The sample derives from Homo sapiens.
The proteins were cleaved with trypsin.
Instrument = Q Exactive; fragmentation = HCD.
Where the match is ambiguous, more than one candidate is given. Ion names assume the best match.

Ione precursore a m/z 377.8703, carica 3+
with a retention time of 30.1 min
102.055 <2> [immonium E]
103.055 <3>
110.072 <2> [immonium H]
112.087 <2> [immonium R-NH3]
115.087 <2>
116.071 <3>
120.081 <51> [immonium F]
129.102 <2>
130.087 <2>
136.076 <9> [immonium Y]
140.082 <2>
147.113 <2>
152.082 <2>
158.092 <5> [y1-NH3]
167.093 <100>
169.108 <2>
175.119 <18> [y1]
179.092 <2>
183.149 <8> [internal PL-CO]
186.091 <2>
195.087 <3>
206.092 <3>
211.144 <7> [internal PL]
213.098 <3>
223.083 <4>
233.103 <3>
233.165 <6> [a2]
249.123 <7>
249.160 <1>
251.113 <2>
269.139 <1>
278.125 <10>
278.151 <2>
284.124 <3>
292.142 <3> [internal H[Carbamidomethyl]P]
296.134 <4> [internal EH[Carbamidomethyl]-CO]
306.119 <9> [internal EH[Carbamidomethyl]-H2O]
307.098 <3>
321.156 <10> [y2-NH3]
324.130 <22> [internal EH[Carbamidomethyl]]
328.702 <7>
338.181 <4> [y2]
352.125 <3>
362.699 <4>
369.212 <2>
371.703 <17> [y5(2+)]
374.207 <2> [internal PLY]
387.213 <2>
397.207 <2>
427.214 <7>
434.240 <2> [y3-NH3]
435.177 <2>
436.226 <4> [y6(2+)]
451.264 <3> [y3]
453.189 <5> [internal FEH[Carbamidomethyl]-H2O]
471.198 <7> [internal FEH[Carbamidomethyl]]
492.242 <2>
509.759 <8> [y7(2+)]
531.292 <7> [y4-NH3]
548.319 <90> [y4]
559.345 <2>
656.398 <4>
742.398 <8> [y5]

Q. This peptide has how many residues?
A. It has 8 residues.

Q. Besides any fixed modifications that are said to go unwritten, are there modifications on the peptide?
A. Yes, it has carbamidomethylation on H4.

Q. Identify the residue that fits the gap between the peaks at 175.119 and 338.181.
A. The gap amounts to 163.062; the matching residue is tyrosine (Y) at residue mass 163.063.

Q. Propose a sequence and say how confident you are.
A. LFEH[Carbamidomethyl]PLYR - 90%

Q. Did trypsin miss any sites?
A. Zero.